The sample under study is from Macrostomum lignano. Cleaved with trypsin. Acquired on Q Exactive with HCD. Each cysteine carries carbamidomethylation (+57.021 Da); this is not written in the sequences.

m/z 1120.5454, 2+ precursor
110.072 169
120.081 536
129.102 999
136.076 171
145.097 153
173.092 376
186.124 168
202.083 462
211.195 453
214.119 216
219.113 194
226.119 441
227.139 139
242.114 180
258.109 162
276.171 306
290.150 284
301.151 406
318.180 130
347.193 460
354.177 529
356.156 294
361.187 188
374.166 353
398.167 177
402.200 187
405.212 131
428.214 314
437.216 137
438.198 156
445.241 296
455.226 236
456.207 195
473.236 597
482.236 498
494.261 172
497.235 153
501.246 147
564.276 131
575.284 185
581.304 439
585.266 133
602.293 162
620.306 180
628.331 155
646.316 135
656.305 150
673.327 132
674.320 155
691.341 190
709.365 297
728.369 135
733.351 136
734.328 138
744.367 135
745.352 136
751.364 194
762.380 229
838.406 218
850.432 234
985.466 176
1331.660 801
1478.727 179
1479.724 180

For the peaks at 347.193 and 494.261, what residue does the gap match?
That is a gap of 147.068, so it matches phenylalanine (F) (residue mass 147.068).

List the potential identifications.
ATSNVFAAFPQQQVQEFKEA (90%)

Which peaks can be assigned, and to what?
120.081 is F immonium | 145.097 is a2 | 173.092 is b2 | 242.114 is b3-H2O | 290.150 is FAA internal | 301.151 is SNV internal | 318.180 is VFA internal | 347.193 is y3 | 354.177 is PQQ internal | 356.156 is b4-H2O | 361.187 is NVF internal | 374.166 is b4 | 402.200 is TSNV internal | 405.212 is EFK internal | 437.216 is FAAF internal | 445.241 is a5 | 455.226 is b5-H2O | 456.207 is b5-NH3 | 473.236 is b5 | 482.236 is PQQQ internal | 494.261 is y4 | 501.246 is FPQQ internal | 581.304 is PQQQV internal | 602.293 is b6-H2O | 620.306 is b6 | 673.327 is b7-H2O | 674.320 is b7-NH3 | 691.341 is b7 | 709.365 is PQQQVQ internal | 733.351 is y6-H2O | 744.367 is b8-H2O | 745.352 is b8-NH3 | 751.364 is y6 | 762.380 is b8 | 850.432 is y7 | 1331.660 is y11 | 1478.727 is y12 | 1479.724 is y12 M+1